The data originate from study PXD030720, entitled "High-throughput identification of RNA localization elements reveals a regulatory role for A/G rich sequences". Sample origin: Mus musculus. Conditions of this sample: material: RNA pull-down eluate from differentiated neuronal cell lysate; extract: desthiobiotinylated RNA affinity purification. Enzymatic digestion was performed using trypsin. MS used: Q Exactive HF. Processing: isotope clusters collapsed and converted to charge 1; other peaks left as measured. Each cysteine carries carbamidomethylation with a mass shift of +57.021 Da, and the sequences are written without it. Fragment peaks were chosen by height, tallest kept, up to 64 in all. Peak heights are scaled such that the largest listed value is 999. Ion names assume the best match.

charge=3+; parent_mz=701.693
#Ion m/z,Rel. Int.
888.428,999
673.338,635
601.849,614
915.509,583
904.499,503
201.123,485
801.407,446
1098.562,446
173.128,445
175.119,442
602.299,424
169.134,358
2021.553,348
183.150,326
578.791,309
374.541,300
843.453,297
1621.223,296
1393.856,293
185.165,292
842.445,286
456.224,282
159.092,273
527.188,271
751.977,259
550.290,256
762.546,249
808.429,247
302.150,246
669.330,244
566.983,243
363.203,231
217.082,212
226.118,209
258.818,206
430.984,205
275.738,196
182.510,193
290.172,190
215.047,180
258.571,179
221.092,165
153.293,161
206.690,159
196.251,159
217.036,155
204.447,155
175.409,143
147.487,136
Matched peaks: 888.428 is y8 | 673.338 is y6 | 1098.562 is y10 | 175.119 is y1 | 602.299 is y5 | 843.453 is b8 iso1 | 842.445 is b8 | 808.429 is y14(2+) | 302.150 is b3
Leading candidate: IGMDALQIYPISQANANQR, 99%
Modified residues: none
Calculated monoisotopic mass: 2102.0579 Da
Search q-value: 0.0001
Observed mass: 2102.057 Da
Order taken from the database: I1-M3, D4-A5, L6-I8, P10-I11, S12-Q13, N15-Q18